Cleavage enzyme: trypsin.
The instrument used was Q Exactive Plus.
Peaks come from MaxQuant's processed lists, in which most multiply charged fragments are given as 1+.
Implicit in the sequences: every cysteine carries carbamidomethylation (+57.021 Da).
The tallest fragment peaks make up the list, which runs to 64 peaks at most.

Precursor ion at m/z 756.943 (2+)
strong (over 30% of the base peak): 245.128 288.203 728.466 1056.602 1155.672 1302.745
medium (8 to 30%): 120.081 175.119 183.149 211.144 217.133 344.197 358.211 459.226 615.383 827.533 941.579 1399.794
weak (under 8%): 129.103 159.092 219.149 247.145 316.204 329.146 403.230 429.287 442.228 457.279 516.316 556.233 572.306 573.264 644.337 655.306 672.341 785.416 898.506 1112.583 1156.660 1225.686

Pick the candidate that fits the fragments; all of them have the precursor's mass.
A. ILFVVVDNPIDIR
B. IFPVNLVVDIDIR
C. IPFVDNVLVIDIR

Option C, IPFVDNVLVIDIR.

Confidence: confident
Peak identities: y2 at 288.203 | y9 at 1056.602 | y11 at 1302.745 | int(PF) at 245.128 | y10 at 1155.672 | y6 at 728.466 | y12 at 1399.794 | int(PF-CO) at 217.133 | b2 at 211.144 | y8 at 941.579 | a2 at 183.149 | Imm-F at 120.081 | int(PFV) at 344.197 | y5 at 615.383 | int(PFVD) at 459.226 | b3 at 358.211 | y1 at 175.119 | y7 at 827.533 | y4 at 516.316 | y3 at 403.230 | b7 at 785.416 | a4 at 429.287 | int(VDN) at 329.146 | int(PFVDN) at 573.264 | b5 at 572.306 | int(FV-CO) at 219.149 | int(DNVL) at 442.228 | b8 at 898.506 | b4 at 457.279 | int(FV) at 247.145 | b11 at 1225.686